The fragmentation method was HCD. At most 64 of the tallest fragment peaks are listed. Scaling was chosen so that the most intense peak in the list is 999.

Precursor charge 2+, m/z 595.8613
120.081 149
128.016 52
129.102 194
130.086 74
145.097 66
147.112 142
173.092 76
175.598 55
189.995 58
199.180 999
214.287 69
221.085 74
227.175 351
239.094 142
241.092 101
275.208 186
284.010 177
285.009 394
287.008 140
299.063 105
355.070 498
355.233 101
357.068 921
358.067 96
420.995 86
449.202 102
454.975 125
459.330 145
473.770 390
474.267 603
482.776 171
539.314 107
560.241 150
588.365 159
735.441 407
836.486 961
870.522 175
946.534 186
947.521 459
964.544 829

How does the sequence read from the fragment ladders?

In neutral form, the 2+ precursor at m/z 595.8613 has a mass of 1189.708 Da.

y ladder, starting at 19.018 for water plus a proton, read from the C-terminus:
y1 147.112: +128.094 = K
y2 275.208: +128.096 = K
y4 459.330: +184.122 = a gap, perhaps A + L/I
y5 588.365: +129.035 = E
y6 735.441: +147.076 = F
y7 836.486: +101.045 = T
y8 964.544: +128.058 = Q
From the final y ion to the full peptide (MH+): 226.17 = maybe L/I + L/I

b series (read from the N-terminus; start 1.007, a proton):
b2 227.175: +226.168 = maybe L/I + L/I
b3 355.233: +128.058 = Q

Sequence with mass gaps: [gap 226.168]QTFE[gap 184.122]KK.

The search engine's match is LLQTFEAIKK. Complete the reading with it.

- LL: calculated 226.168, observed 226.168
- AI: calculated 184.121, observed 184.122
Its calculated mass is 1189.707 Da, and the precursor gives 1189.708.

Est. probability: 99%
Labelled peaks:
- y1, 147.112
- y2, 275.208
- y4, 459.330
- y5, 588.365
- y6, 735.441
- y7, 836.486
- y8, 964.544
- y8^2+, 482.776
- y9^2+, 539.314
- b2, 227.175
- b3, 355.233
- y1-18, 129.102
- y1-17, 130.086
- y8-18, 946.534
- y8-17, 947.521
- y8-18^2+, 473.770
- y8-17^2+, 474.267
- a2, 199.180
- int(TFEA), 449.202
- imm F, 120.081